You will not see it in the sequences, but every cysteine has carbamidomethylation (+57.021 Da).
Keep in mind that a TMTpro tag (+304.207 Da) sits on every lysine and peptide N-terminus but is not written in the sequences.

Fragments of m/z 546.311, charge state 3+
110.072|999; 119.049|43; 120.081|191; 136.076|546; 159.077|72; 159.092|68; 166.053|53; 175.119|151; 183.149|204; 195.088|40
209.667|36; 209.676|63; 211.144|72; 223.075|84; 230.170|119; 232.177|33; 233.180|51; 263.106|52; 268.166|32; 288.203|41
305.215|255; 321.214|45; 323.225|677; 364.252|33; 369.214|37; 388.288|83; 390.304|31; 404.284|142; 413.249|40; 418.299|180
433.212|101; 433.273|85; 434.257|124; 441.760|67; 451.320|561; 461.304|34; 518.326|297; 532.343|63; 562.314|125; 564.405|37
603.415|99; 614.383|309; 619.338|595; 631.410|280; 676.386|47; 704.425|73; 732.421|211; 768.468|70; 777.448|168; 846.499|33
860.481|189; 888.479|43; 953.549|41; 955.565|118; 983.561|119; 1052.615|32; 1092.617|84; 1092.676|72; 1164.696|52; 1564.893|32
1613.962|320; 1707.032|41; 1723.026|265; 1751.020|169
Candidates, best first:
1) EQGLQYYK | 99%
Elemental formula: C63[13C]14H119N13[15N]4O21
Matched intensity: 34%
Observed mass: 1635.911 Da
Fragment annotation: 136.076 immonium Y, 305.215 intact tag, 434.257 b1+, 451.320 y1+, 562.314 b2+, 614.383 y2+, 619.338 b3+, 704.425 a4+, 732.421 b4+, 777.448 y3+, 860.481 b5+, 888.479 y4-NH3+

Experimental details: Organism of origin: Python bivittatus. Sample conditions: material: heart ventricle tissue; mixed: pooled feeding timepoints (TMT multiplex). Digestion of the proteins employed trypsin. The measurements were made on Q Exactive HF-X. Multiply charged fragments may be listed at their singly charged m/z, since the data were charge-deconvoluted.